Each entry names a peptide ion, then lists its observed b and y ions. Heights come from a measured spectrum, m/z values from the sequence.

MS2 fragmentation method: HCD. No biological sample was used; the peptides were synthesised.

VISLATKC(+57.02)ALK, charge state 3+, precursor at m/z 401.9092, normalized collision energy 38
147.11|678 y1+
213.16|202 b2+
260.20|285 y2+
300.19|36 b3+
310.18|71 y5++
331.23|250 y3+
360.71|166 y6++
396.23|226 y7++
452.77|95 y8++
491.26|999 y4+
496.28|71 y9++
619.36|476 y5+
720.41|523 y6+
791.44|904 y7+
904.53|83 y8+
991.56|107 y9+

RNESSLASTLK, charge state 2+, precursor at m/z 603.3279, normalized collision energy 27
147.11|949 y1+
260.20|480 y2+
361.24|230 y3+
379.69|260 b7++
400.19|110 b3+
423.21|80 b8++
448.28|190 y4+
687.34|320 b6+
758.38|490 b7+
806.46|90 y8+
845.41|390 b8+
946.46|999 b9+
1059.54|999 b10+

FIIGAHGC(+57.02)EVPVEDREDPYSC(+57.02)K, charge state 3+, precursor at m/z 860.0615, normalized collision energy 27
147.11|143 y1+
261.16|333 b2+
307.14|143 y2+
394.18|143 y3+
527.73|143 y8++
585.25|190 y9++
639.36|143 b6+
654.29|999 y5+
747.83|143 y12++
797.36|143 y13++
962.95|761 b17++
970.41|333 y16++
985.46|95 b9+
1038.94|285 y17++
1084.52|143 b10+
1093.00|95 b19++
1102.97|190 y19++
1136.52|95 b20++
1159.51|190 y20++
1494.65|95 y12+

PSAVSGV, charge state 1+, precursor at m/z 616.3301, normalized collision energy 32
118.09|20 y1+
175.11|30 y2+
185.09|170 b2+
256.13|999 b3+
262.14|150 y3+
355.20|529 b4+
361.21|60 y4+
432.25|40 y5+
442.23|160 b5+
499.25|90 b6+
519.28|40 y6+